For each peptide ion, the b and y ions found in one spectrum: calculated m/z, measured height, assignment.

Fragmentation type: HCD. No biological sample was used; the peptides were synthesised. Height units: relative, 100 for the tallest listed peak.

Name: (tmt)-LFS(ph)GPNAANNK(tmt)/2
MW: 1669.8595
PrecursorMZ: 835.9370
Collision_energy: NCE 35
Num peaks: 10
343.25 100 b1
376.28 52 y1
490.32 64 b2
604.36 34 y3
675.40 25 y4
746.44 18 y5
860.48 4 y6
957.53 16 y7
1014.55 24 y8
1181.56 3 b9

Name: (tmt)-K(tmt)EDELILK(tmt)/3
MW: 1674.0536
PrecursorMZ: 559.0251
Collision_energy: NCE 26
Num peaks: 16
294.22 3 b1++
358.74 11 b2++
376.28 15 y1
416.25 100 b3++
480.77 37 b4++
489.36 31 y2
537.32 41 b5++
593.86 50 b6++
602.44 17 y3
650.40 16 b7++
715.53 12 y4
844.57 36 y5
959.60 5 y6
960.54 2 b4
1073.62 2 b5
1088.64 2 y7

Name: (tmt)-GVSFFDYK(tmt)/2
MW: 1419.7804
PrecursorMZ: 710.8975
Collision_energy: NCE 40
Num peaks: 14
287.19 61 b1
376.28 57 y1
386.26 43 b2
473.29 45 b3
539.34 100 y2
620.36 31 b4
654.37 17 y3
767.43 17 b5
801.43 18 y4
882.46 75 b6
948.50 10 y5
1035.53 14 y6
1045.52 8 b7
1134.60 6 y7

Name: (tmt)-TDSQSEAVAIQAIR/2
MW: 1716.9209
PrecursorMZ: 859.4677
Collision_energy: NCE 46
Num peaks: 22
175.12 100 y1
288.20 13 y2
331.22 27 b1
359.24 14 y3
446.24 90 b2
487.30 9 y4
533.28 27 b3
600.38 6 y5
661.34 48 b4
671.42 10 y6
748.37 31 b5
770.49 5 y7
841.53 16 y8
877.41 73 b6
948.45 69 b7
970.57 4 y9
1047.52 20 b8
1057.60 4 y10
1118.55 12 b9
1185.66 1 y11
1272.69 11 y12
1387.72 1 y13

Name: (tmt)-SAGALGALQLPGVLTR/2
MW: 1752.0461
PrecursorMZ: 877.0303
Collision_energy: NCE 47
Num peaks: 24
175.12 79 y1
276.17 17 y2
317.20 87 b1
388.24 47 b2
389.25 14 y3
445.26 95 b3
516.30 100 b4
545.34 5 y5
629.38 35 b5
642.39 40 y6
686.40 84 b6
755.48 10 y7
757.44 81 b7
870.52 21 b8
883.54 5 y8
996.62 4 y9
998.58 11 b9
1067.66 3 y10
1111.67 2 b10
1124.68 8 y11
1237.76 4 y12
1308.80 1 y13
1365.82 4 y14
1436.86 3 y15

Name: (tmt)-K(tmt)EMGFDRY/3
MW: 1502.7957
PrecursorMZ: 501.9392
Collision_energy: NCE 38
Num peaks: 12
182.08 17 y1
294.22 10 b1++
338.18 53 y2
358.74 30 b2++
424.26 11 b3++
452.77 31 b4++
526.30 22 b5++
583.82 100 b6++
600.28 3 y4
657.30 10 y5
788.34 12 y6
917.38 6 y7

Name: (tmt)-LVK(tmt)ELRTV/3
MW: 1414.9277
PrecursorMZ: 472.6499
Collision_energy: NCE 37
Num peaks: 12
118.09 5 y1
219.13 12 y2
343.25 14 b1
375.24 3 y3
400.29 27 b3++
442.32 8 b2
464.82 100 b4++
487.81 9 y6++
488.32 40 y4
521.36 25 b5++
537.35 16 y7++
617.36 3 y5

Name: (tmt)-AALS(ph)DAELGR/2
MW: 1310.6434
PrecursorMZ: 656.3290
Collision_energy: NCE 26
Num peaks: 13
175.12 33 y1
232.14 12 y2
301.21 31 b1
345.22 48 y3
372.24 27 b2
474.27 8 y4
485.33 16 b3
545.30 100 y5
660.33 20 y6
767.35 7 b5
838.39 4 b6
967.43 7 b7
1137.54 4 b9

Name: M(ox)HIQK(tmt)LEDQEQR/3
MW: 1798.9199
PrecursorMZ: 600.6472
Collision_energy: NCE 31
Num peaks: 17
175.12 21 y1
285.10 41 b2
303.18 24 y2
398.19 21 b3
442.25 15 b5++
498.80 15 b6++
560.28 24 y4
563.32 9 b7++
620.83 12 b8++
637.85 26 y8++
675.31 15 y5
701.88 79 y9++
749.38 12 b10++
758.42 100 y10++
804.35 18 y6
826.95 12 y11++
917.43 18 y7

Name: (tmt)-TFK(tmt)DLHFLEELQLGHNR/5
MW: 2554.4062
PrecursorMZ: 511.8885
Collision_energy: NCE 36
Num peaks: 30
175.12 6 y1
213.61 8 y3++
242.12 6 y4++
289.16 11 y2
298.67 2 y5++
400.91 28 b6+++
418.28 2 b3++
426.22 10 y3
449.93 22 b7+++
475.79 100 b4++
483.24 46 y4
487.63 11 b8+++
530.64 25 b9+++
532.33 61 b5++
548.28 2 y9++
573.66 33 b10+++
596.33 29 y5
600.86 51 b6++
604.82 1 y10++
611.35 3 b11+++
674.39 13 b7++
724.38 9 y6
730.94 5 b8++
794.44 2 b16+++
795.46 9 b9++
837.47 5 y7
859.98 11 b10++
950.57 1 b4
966.51 3 y8
1095.55 3 y9